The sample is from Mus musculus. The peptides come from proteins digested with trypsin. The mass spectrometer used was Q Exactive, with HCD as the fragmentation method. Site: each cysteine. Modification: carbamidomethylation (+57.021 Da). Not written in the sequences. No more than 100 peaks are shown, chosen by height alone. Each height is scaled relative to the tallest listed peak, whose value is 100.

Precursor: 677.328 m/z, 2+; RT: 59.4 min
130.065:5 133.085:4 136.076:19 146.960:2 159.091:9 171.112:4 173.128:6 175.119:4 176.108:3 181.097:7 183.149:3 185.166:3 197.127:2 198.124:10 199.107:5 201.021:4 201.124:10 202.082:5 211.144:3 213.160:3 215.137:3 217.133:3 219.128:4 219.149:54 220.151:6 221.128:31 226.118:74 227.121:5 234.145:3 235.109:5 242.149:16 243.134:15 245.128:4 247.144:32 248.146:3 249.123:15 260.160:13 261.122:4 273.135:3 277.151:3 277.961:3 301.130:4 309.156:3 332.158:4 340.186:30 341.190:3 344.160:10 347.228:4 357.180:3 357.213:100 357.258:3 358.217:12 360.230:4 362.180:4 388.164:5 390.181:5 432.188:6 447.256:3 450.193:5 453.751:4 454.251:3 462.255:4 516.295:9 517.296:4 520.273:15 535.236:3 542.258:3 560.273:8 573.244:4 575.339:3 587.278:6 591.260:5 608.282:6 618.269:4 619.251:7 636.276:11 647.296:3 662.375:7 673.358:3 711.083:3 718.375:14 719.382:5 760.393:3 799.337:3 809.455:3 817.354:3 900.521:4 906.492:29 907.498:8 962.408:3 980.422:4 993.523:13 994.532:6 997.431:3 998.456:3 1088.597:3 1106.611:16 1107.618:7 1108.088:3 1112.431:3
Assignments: 260.160 -> y2 +QL; 357.213 -> y3 +P; 520.273 -> y4 +Y; 718.375 -> y6 +PT; 249.123 -> b2 +TF; 450.193 -> b4 +SN; 636.276 -> b5 +W; 997.431 -> b8 +PTY; 242.149 -> y2-H2O; 243.134 -> y2-NH3; 340.186 -> y3-NH3; 432.188 -> b4-H2O; 618.269 -> b5-H2O; 619.251 -> b5-NH3; 817.354 -> b7-NH3; 980.422 -> b8-NH3; 221.128 -> a2; 608.282 -> a5; 388.164 -> int(SNW); 587.278 -> int(PTYPQ); 136.076 -> imm Y; 159.091 -> imm W; 341.190 -> y3-NH3 13C; 358.217 -> y3 13C; 719.382 -> y6 13C
Potential peptides:
1. TFSNWPTYPQL	firm, 99%
Mods: none; Formula: C65H88N14O18; Matched intensity: 41%; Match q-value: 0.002; Termini: one end was not made by the enzyme; Stretches of unproven order: T1-F2, S3-N4, P6-T7, Q10-L11